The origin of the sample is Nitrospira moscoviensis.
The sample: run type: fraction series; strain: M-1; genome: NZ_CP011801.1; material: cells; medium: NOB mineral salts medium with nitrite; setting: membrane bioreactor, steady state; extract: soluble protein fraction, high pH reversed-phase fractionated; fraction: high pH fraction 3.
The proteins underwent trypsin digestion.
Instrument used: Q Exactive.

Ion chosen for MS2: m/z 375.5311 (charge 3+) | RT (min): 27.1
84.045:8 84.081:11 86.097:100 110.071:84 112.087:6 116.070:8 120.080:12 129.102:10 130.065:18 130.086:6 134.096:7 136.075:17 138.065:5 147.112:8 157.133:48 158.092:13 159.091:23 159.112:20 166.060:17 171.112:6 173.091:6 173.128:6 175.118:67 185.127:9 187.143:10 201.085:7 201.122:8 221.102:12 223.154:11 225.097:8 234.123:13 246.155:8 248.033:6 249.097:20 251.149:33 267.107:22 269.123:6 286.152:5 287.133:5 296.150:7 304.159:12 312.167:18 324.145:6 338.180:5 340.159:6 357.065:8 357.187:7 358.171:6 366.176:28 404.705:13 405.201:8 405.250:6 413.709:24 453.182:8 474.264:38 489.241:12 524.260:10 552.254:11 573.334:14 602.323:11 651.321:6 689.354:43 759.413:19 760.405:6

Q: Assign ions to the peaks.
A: {"y1 +R": 175.118, "y2 +E": 304.159, "y4 +VA": 474.264, "y5 +V": 573.334, "y6 +W": 759.413, "b3 +VEH": 366.176, "b4 +W": 552.254, "b5 +V": 651.321, "y1-NH3": 158.092, "y2-H2O": 286.152, "y2-NH3": 287.133, "y3-H2O": 357.187, "y3-NH3": 358.171, "a2": 201.122, "a3": 338.180, "a4": 524.260, "Imm-E-H2O": 84.045, "Imm-H": 110.071, "Imm-R-NH3": 112.087, "Imm-W": 159.091}

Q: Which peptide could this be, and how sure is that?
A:
- VEHWVVAER	confident, 99%